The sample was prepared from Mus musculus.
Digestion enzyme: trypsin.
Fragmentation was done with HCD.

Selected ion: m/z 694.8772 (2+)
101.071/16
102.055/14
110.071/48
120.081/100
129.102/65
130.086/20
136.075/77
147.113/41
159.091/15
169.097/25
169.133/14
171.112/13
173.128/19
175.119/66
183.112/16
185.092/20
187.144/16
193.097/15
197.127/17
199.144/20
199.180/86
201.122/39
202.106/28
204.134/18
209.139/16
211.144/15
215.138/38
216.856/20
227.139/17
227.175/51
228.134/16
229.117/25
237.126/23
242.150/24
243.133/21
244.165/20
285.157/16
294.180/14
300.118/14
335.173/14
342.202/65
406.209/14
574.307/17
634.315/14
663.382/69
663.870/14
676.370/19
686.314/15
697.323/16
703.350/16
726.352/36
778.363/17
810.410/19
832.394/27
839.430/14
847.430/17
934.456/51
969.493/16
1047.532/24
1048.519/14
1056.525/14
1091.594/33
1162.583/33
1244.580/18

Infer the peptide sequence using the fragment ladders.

Precursor record: m/z 694.8772 | charge 2+ | neutral mass 1387.740 Da.

The y ladder begins at 19.018 (water plus a proton) and is read from the C-terminus:
y1 147.113: +128.095 = K
y2 204.134: +57.021 = G
y3 335.173: +131.039 = M
y4 406.209: +71.036 = A
y6 634.315: +228.106 = a gap (could be D + L/I, or E + V, or M + P, in either order)
y8 847.430: +213.115 = a gap (could be G + R, or N + V, in either order)
y9 934.456: +87.026 = S
y10 1047.532: +113.076 = L/I
Last y ion to MH+: 341.22 = a gap (residues unknown)

b series, reading in from the N-terminus, initial value a proton (1.007):
b2 227.175: +226.168 = tentatively L/I + L/I
b3 342.202: +115.027 = D

These steps get as far as <gap 226.168>DLS<gap 213.115><gap 228.106>AMGK, leaving the gaps open. Read L as L or I.

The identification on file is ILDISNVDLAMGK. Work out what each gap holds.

226.168 = IL (calculated 226.168)
213.115 = NV (calculated 213.111)
228.106 = DL (calculated 228.111)
Whole peptide: calculated 1387.738 Da, measured 1387.740.

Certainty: 0.99
Assignments:
- y1, 147.113
- y2, 204.134
- y3, 335.173
- y4, 406.209
- y6, 634.315
- y8, 847.430
- y9, 934.456
- y10, 1047.532
- y11, 1162.583
- b2, 227.175
- b3, 342.202
- y1-H2O, 129.102
- y1-NH3, 130.086
- a2, 199.180
Probably co-isolated: HVINFDLPSDIEEYVHR/3 at m/z 695.01, with y1 175.119, y4 574.307, y5 703.350, b6 726.352, y6 832.394, y10 1244.580